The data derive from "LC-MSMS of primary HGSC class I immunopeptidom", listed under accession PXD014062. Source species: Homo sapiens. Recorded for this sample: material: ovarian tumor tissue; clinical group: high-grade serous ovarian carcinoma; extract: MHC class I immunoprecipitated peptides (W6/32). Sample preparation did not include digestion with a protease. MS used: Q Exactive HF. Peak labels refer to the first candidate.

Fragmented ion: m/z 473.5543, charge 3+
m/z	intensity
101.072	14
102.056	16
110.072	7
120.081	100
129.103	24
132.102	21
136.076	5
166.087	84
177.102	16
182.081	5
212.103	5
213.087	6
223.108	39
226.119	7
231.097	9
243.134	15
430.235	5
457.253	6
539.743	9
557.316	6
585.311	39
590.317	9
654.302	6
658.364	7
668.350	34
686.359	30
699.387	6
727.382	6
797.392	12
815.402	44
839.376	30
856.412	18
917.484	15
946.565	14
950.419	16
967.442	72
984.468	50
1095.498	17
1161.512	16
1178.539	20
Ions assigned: {"y1": 166.087, "y2": 223.108, "b5": 654.302, "b7": 839.376, "b8": 967.442, "b9": 1095.498, "b8-NH3": 950.419, "b9-NH3++": 539.743, "b10-H2O": 1178.539, "imm(Q)": 101.072, "imm(E)": 102.056, "imm(H)": 110.072, "imm(F)": 120.081}
Leading candidate: KQMEHANQQTGF (99%)
Formula: C59H91N19O20S; Theoretical neutral mass: 1417.6408 Da; Error: +0.2 ppm; Explained intensity: 50%; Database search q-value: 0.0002; Neutral mass: 1417.641 Da; Residues the ladder does not order: K1-H5, A6-N7